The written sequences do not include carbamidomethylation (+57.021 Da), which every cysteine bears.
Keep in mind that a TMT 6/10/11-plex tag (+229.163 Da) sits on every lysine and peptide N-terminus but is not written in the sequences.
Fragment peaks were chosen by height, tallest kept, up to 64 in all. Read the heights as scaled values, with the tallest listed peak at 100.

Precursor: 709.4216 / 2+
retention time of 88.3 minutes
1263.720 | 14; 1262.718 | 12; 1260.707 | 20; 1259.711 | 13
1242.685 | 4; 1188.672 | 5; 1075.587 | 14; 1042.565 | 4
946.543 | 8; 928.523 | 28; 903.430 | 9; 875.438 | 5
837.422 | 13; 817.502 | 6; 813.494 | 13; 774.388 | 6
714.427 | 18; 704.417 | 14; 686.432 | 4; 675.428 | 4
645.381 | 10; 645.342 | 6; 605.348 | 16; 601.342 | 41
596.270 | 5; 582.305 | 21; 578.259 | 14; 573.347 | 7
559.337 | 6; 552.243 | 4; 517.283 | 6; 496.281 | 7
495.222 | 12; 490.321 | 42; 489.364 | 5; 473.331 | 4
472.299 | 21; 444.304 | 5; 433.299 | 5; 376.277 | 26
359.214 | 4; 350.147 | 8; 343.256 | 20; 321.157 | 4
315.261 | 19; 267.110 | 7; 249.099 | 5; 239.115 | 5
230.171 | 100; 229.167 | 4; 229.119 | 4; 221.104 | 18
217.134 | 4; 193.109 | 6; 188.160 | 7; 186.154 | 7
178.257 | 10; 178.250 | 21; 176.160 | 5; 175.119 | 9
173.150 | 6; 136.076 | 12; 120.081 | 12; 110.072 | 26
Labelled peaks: y1 +K = 376.277 | y2 +G = 433.299 | y3 +G = 490.321 | y4 +N(+0.98) = 605.348 | y5 +V = 704.417 | y6 +I = 817.502 | y7 +E = 946.543 | y8 +E = 1075.587 | b1 +I = 343.256 | b2 +E = 472.299 | b3 +E = 601.342 | b4 +I = 714.427 | b5 +V = 813.494 | b6 +N(+0.98) = 928.523 | b8 +GG = 1042.565 | a1 = 315.261 | a2 = 444.304 | a3 = 573.347 | a4 = 686.432 | tag ion = 230.171
Putative IDs:
1. IEEIVN(+0.98)GGK	0.99
Chemical formula: C57[13C]8H110N12[15N]2O20
Monoisotopic mass: 1416.8230 Da
Explained intensity: 51%
Cleavages seen: 8 of 8
Protein: Citrate synthase (Dhaf_0903, B8FY79)
Residues: 426-434
Protein's organism: Desulfitobacterium hafniense
Order not fixed by the main ion series: none

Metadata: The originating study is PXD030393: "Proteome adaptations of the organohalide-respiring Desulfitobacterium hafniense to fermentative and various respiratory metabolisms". Sample from Desulfitobacterium hafniense DCB-2. Recorded for this sample: strain: DCB-2; material: cells; extract: OFF-Gel peptide fraction; fraction: 01. The enzyme used for digestion was trypsin. Instrument and fragmentation method: Orbitrap Fusion Lumos, HCD.